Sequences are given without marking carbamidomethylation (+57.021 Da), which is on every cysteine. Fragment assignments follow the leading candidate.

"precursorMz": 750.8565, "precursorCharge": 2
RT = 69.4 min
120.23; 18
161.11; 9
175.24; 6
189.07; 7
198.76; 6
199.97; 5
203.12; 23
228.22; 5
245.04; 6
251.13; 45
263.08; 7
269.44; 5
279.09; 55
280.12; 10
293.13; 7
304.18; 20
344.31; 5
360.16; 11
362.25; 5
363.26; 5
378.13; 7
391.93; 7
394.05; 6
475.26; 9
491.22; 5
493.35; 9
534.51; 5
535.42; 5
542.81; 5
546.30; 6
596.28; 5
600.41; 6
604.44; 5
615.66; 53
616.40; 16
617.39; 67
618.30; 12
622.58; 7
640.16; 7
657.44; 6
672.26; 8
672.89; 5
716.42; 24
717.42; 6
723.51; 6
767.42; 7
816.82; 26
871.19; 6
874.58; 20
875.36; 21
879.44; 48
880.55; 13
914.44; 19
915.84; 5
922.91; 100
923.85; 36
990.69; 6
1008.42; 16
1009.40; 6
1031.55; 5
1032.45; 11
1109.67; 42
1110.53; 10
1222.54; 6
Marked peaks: 175.24 = y1, 251.13 = a2, 279.09 = b2, 304.18 = y2, 475.26 = b4-H2O, 493.35 = b4, 546.30 = y9-H2O(2+), 604.44 = b5-H2O, 617.39 = y5, 618.30 = y5 iso1, 716.42 = y6, 717.42 = y6 iso1, 767.42 = b6-H2O, 879.44 = y7, 880.55 = y7 iso1, 1008.42 = y8, 1009.40 = y8 iso1, 1109.67 = y9, 1110.53 = y9 iso1, 1222.54 = y10
Peptide candidates:
* FMITEYVPTDER: 99%
PTMs: none | Calculated mass: 1499.6966 Da | Precursor mass error: +1.2 ppm | Share of listed intensity explained: 43% | Cleavages seen: 8 of 11 | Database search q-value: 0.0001 | Observed mass: 1499.698 Da | Stretches of unproven order: F1-M2, P8-D10

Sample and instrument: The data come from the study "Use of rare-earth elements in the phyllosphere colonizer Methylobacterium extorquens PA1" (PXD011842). Species sampled: Methylorubrum extorquens PA1. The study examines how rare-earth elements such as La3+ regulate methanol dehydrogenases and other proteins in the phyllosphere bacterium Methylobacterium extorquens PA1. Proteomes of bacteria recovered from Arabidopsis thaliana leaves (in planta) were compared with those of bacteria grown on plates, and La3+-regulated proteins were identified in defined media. Recorded for this sample: strain: PA1; material: bacterial cells. The digest was prepared with trypsin. Mass spectrometer Orbitrap Fusion, fragmentation HCD. Fragments were measured at unit resolution, so match them within 0.5 m/z.